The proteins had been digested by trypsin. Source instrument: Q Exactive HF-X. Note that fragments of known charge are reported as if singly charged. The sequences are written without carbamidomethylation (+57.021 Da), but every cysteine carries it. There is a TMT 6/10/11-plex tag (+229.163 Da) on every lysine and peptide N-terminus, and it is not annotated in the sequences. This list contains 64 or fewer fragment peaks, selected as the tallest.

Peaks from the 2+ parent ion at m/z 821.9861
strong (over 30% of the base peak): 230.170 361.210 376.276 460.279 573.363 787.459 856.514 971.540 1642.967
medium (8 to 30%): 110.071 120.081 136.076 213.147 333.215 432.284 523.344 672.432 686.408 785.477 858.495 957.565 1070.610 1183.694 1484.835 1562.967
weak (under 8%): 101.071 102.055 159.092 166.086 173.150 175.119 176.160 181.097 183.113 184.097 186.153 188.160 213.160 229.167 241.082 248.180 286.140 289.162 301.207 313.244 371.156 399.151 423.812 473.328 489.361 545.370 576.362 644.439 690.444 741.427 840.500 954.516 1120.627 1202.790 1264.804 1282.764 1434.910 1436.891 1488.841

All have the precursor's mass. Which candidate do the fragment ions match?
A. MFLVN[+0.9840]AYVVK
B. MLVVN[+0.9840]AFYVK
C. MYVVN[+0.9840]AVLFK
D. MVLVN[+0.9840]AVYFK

Answer: D

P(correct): 99%
Fragment ions: Imm-F = 120.081 | Imm-Y = 136.076 | VL internal = 213.160 | cleaved tag = 230.170 | VN[+0.9840]A internal = 286.140 | a1 = 333.215 | b1 = 361.210 | y1 = 376.276 | a2 = 432.284 | b2 = 460.279 | y2 = 523.344 | a3 = 545.370 | b3 = 573.363 | a4 = 644.439 | b4 = 672.432 | y3 = 686.408 | y4 = 785.477 | b5 = 787.459 | y5 = 856.514 | b6 = 858.495 | y6-17 = 954.516 | b7 = 957.565 | y6 = 971.540 | y7 = 1070.610 | b8 = 1120.627 | y8 = 1183.694 | y9 = 1282.764 | parent = 1642.967